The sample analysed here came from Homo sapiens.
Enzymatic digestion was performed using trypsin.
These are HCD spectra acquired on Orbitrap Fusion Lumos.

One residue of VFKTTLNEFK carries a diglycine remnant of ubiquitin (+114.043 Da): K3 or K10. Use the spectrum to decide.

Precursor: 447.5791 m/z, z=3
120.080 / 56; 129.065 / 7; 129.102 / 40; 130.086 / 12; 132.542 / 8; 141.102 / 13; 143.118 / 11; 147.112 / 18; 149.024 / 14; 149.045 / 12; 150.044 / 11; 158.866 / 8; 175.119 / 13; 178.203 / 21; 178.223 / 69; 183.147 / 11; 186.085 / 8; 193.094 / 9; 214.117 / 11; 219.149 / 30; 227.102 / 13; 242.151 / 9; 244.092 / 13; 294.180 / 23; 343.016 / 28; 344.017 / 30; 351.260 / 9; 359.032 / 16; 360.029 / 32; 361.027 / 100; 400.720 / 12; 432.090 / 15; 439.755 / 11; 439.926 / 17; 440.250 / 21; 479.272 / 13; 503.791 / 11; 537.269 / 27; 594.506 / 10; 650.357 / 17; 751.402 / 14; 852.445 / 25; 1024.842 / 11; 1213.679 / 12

When tested against y1 at 147.112, y2 at 294.180 and y7 at 852.445, the placement at K3 holds and the placement at K10 does not. The modification is placed on K3, which gives VFK[GG]TTLNEFK.

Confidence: confident
Fragment annotation:
120.08,immonium F
129.10,y1-18
219.15,a2
537.27,y4
852.45,y7
294.18,y2
147.11,y1
650.36,y5
751.40,y6
130.09,y1-17